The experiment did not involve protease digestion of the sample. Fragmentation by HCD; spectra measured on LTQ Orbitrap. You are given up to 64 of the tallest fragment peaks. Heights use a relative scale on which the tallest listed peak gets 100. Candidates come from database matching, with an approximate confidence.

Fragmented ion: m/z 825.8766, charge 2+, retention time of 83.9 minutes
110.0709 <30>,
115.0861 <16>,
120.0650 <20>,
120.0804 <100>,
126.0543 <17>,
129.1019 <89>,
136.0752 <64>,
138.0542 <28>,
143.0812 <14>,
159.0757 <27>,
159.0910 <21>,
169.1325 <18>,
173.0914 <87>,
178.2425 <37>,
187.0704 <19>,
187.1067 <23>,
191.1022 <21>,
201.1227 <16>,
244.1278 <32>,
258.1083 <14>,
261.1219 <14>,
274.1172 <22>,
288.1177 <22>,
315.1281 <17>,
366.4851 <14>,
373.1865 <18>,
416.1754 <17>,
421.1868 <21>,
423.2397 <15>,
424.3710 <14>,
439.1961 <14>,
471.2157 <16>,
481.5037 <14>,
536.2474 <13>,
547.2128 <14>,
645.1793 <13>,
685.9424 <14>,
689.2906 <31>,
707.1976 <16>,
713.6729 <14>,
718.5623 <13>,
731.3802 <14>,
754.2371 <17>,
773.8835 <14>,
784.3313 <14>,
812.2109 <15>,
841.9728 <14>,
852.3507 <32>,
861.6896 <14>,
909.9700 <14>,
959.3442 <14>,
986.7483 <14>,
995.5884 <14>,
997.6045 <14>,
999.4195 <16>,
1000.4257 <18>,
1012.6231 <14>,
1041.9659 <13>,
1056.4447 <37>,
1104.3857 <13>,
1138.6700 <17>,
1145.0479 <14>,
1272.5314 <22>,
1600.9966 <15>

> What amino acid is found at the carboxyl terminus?
Residue: threonine (T).

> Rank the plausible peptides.
TGEQMAAYFGFSVAAT - 0.99

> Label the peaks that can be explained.
120.0650 -> y1; 120.0804 -> imm. F; 136.0752 -> imm. Y; 159.0757 -> b2; 173.0914 -> y2-H2O; 191.1022 -> y2; 244.1278 -> y3-H2O; 288.1177 -> b3; 315.1281 -> int. GEQ; 416.1754 -> b4; 439.1961 -> int. AYFG; 547.2128 -> b5; 689.2906 -> b7; 852.3507 -> b8; 999.4195 -> b9; 1000.4257 -> b9 M+1; 1056.4447 -> b10; 1272.5314 -> b12-H2O